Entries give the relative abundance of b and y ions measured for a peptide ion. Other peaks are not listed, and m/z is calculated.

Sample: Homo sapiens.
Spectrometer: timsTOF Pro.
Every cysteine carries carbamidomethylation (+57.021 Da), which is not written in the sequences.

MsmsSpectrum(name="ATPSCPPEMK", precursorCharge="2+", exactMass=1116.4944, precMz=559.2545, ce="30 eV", peaks=[
    (504.249, 92.7, "y4"),
    (601.301, 100.0, "y5"),
    (761.332, 62.2, "y6"),
    (848.364, 62.2, "y7"),
    (945.417, 90.2, "y8")
])

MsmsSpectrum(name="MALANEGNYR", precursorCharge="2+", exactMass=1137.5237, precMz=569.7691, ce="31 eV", peaks=[
    (316.169, 36.3, "b3"),
    (387.206, 37.9, "b4"),
    (509.247, 46.2, "y4"),
    (638.289, 21.3, "y5"),
    (752.332, 38.3, "y6"),
    (823.369, 100.0, "y7"),
    (936.453, 20.8, "y8"),
    (1007.490, 18.3, "y9")
])

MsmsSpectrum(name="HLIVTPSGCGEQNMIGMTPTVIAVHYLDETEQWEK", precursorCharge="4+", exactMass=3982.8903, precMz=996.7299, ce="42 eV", peaks=[
    (364.234, 75.6, "b3"),
    (463.303, 56.7, "b4"),
    (564.350, 44.1, "b5"),
    (697.330, 100.0, "b13 2+"),
    (762.850, 57.5, "b14 2+"),
    (847.903, 77.9, "b16 2+"),
    (949.426, 74.0, "y7"),
    (965.487, 63.8, "b9"),
    (1174.067, 48.8, "y20 2+"),
    (1279.610, 32.3, "b12"),
    (1393.653, 49.6, "b13")
])

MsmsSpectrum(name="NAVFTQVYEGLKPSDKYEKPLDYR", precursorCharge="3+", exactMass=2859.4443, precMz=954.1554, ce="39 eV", peaks=[
    (285.156, 19.7, "b3"),
    (338.182, 56.1, "y2"),
    (432.224, 81.1, "b4"),
    (533.272, 59.1, "b5"),
    (566.293, 100.0, "y4"),
    (661.330, 46.2, "b6"),
    (663.346, 66.7, "y5"),
    (755.880, 65.1, "y12 2+"),
    (760.399, 56.1, "b7"),
    (791.441, 64.4, "y6"),
    (1035.513, 85.6, "b18 2+"),
    (1051.034, 65.9, "y17 2+"),
    (1100.568, 46.2, "y18 2+"),
    (1164.597, 32.6, "y19 2+"),
    (1215.121, 67.4, "y20 2+"),
    (1288.655, 42.4, "y21 2+")
])

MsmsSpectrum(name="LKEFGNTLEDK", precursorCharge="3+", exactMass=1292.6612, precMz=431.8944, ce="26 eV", peaks=[
    (262.140, 40.7, "y2"),
    (371.229, 24.3, "b3"),
    (391.182, 42.5, "y3"),
    (395.708, 13.0, "b7 2+"),
    (504.266, 100.0, "y4"),
    (518.297, 20.2, "b4"),
    (574.285, 32.9, "b10 2+"),
    (575.319, 34.6, "b5"),
    (590.796, 37.3, "y10 2+"),
    (605.314, 7.5, "y5"),
    (689.362, 35.3, "b6"),
    (776.378, 28.8, "y7")
])

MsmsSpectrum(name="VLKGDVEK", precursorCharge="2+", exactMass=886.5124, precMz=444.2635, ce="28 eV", peaks=[
    (375.224, 47.5, "y3"),
    (513.303, 69.0, "b5"),
    (547.272, 48.1, "y5"),
    (612.372, 31.0, "b6"),
    (675.367, 100.0, "y6"),
    (741.414, 43.7, "b7"),
    (788.451, 31.0, "y7")
])

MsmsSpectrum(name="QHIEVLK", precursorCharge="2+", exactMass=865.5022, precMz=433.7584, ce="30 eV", peaks=[
    (266.125, 81.4, "b2"),
    (359.265, 50.4, "y3"),
    (488.308, 69.9, "y4"),
    (601.392, 65.5, "y5"),
    (607.320, 100.0, "b5"),
    (738.451, 72.6, "y6")
])

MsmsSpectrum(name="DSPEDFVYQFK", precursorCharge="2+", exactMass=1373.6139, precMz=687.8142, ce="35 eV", peaks=[
    (294.181, 66.0, "y2"),
    (422.240, 94.3, "y3"),
    (585.303, 44.0, "y4"),
    (684.372, 56.7, "y5"),
    (831.440, 73.0, "y6"),
    (946.467, 61.0, "y7"),
    (953.389, 75.2, "b8"),
    (1075.510, 100.0, "y8"),
    (1172.562, 51.1, "y9")
])

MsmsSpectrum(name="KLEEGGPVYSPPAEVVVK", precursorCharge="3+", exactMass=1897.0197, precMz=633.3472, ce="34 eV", peaks=[
    (371.229, 45.6, "b3"),
    (405.721, 50.0, "b8 2+"),
    (419.755, 100.0, "y8 2+"),
    (500.271, 17.5, "b4"),
    (573.361, 28.2, "y5"),
    (594.337, 33.3, "y11 2+"),
    (614.314, 88.1, "b6"),
    (644.398, 15.1, "y6"),
    (711.367, 19.4, "b7"),
    (741.451, 25.4, "y7"),
    (764.406, 23.8, "y15 2+"),
    (810.436, 70.7, "b8"),
    (828.928, 22.2, "y16 2+"),
    (838.503, 57.5, "y8"),
    (925.535, 29.4, "y9"),
    (973.499, 29.0, "b9"),
    (1060.531, 17.9, "b10"),
    (1088.599, 11.1, "y10")
])

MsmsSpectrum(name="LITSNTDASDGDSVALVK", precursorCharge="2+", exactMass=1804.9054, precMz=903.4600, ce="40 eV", peaks=[
    (227.175, 81.0, "b2"),
    (328.223, 81.9, "b3"),
    (529.298, 51.4, "b5"),
    (616.403, 48.6, "y6"),
    (630.346, 50.5, "b6"),
    (731.430, 86.7, "y7"),
    (745.373, 96.2, "b7"),
    (788.451, 57.1, "y8"),
    (816.410, 40.0, "b8"),
    (903.442, 81.0, "b9"),
    (903.478, 63.8, "y9"),
    (990.510, 75.2, "y10"),
    (1018.469, 40.9, "b10"),
    (1061.547, 100.0, "y11"),
    (1176.574, 94.3, "y12"),
    (1277.622, 75.2, "y13"),
    (1391.665, 72.4, "y14"),
    (1447.655, 30.5, "b15"),
    (1478.697, 61.9, "y15")
])

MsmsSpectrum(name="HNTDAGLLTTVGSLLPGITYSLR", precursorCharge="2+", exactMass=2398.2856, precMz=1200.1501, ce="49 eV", peaks=[
    (468.184, 62.3, "b4"),
    (539.221, 61.6, "b5"),
    (709.326, 56.5, "b7"),
    (906.504, 100.0, "y8"),
    (1019.588, 60.9, "y9"),
    (1132.672, 47.1, "y10"),
    (1476.842, 24.6, "y14")
])

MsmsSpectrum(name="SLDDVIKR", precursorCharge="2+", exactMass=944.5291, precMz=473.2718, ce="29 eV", peaks=[
    (201.123, 13.2, "b2"),
    (303.214, 17.8, "y2"),
    (416.298, 23.7, "y3"),
    (431.177, 11.8, "b4"),
    (515.366, 16.1, "y4"),
    (630.393, 16.9, "y5"),
    (643.330, 6.7, "b6"),
    (745.420, 100.0, "y6"),
    (858.504, 8.2, "y7")
])

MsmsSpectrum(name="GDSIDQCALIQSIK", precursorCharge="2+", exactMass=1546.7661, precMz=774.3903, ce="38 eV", peaks=[
    (260.088, 15.7, "b3"),
    (260.197, 8.9, "y2"),
    (347.229, 42.2, "y3"),
    (373.172, 17.8, "b4"),
    (475.287, 77.8, "y4"),
    (488.199, 40.0, "b5"),
    (588.372, 79.4, "y5"),
    (616.257, 8.4, "b6"),
    (701.456, 41.4, "y6"),
    (772.493, 87.6, "y7"),
    (776.288, 11.6, "b7"),
    (847.325, 14.7, "b8"),
    (932.523, 100.0, "y8"),
    (960.409, 21.0, "b9"),
    (1060.582, 46.6, "y9"),
    (1073.493, 13.6, "b10"),
    (1175.609, 78.0, "y10"),
    (1201.552, 9.0, "b11"),
    (1288.584, 5.1, "b12"),
    (1288.693, 7.5, "y11"),
    (1375.725, 8.6, "y12"),
    (1401.668, 2.5, "b13")
])